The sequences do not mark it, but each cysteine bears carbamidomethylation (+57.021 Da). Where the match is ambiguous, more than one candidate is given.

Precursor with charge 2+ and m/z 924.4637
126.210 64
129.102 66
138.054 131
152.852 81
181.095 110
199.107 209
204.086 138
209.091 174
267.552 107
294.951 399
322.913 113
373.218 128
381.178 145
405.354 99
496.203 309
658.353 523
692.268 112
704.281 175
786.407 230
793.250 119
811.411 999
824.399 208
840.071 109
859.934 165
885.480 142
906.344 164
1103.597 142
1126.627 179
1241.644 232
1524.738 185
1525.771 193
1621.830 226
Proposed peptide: EPPPGEDLQVQPSTPTR
Confidence in the match: secure, 99%
Modifications: none
Calculated monoisotopic mass: 1846.9061 Da
Intensity explained: 63%
Measured neutral mass: 1846.913 Da
Order taken from the database: P4-E6, L8-Q9, P12-T14, P15-R17
Annotation: {"373.22": "y3", "658.35": "y6", "786.41": "y7", "885.48": "y8", "1126.63": "y10", "1241.64": "y11", "1524.74": "y14", "1621.83": "y15", "811.41": "y15^2", "859.93": "y16^2", "209.09": "b2-18", "704.28": "b7-18", "199.11": "a2", "381.18": "int. PPGE", "496.20": "int. PPGED"}

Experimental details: Source species: Xenopus laevis. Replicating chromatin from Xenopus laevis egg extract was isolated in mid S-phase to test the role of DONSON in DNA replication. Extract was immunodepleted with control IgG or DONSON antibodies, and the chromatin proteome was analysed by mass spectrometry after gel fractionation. Experimental condition: material: egg extract replicating chromatin; fraction: band 02. The digest was prepared with trypsin. The instrument in this experiment was Orbitrap Fusion Lumos.